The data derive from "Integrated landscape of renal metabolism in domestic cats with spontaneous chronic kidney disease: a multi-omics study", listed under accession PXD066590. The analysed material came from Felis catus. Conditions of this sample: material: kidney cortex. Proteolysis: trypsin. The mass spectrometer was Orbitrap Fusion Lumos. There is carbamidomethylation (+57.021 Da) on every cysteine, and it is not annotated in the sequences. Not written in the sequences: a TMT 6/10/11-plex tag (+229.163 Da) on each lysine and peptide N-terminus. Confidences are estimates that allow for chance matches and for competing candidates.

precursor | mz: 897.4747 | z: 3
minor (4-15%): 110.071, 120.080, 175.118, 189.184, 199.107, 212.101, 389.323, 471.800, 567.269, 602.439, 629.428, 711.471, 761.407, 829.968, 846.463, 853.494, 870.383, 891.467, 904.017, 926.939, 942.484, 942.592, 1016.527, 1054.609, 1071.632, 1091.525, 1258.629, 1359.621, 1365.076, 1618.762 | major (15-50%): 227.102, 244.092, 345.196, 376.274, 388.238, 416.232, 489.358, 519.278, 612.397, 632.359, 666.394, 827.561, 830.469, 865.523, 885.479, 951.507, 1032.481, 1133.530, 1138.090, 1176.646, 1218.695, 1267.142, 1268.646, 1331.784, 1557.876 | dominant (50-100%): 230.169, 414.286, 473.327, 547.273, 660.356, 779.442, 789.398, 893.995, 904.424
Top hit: DAMLEN(deam)QTPELFEDVVRPK
Reliability: confident
Chemical formula: C113[13C]8H194N26[15N]2O38S; Calculated monoisotopic mass: 2689.4039 Da; Explained intensity: 82%; Backbone bonds with an ion: 16 of 18; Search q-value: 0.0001; Protein's organism: Felis catus
Explained peaks:
- 376.274: y(1)+
- 473.327: y(2)+
- 629.428: y(3)+
- 827.561: y(5)+
- 414.286: y(5)++
- 942.592: y(6)+
- 471.800: y(6)++
- 1071.632: y(7)+
- 1218.695: y(8)+
- 1331.784: y(9)+
- 666.394: y(9)++
- 1557.876: y(11)+
- 779.442: y(11)++
- 829.968: y(12)++
- 893.995: y(13)++
- 951.507: y(14)++
- 1138.090: y(17)++
- 345.196: b(1)+
- 416.232: b(2)+
- 547.273: b(3)+
- 660.356: b(4)+
- 789.398: b(5)+
- 904.424: b(6)+
- 1032.481: b(7)+
- 1133.530: b(8)+
- 1359.621: b(10)+
- 612.397: y(3)-NH3+
- 711.471: y(4)-NH3+
- 1054.609: y(7)-NH3+
- 885.479: y(13)-NH3++
- 388.238: a(2)+
- 519.278: a(3)+
- 632.359: a(4)+
- 761.407: a(5)+
- 891.467: parent-H2O+++
- 199.107: internal TP
- 227.102: internal PE
- 244.092: internal N(deam)Q
- 120.080: imm F
- 230.169: whole tag
- 830.469: y(12)++ isotope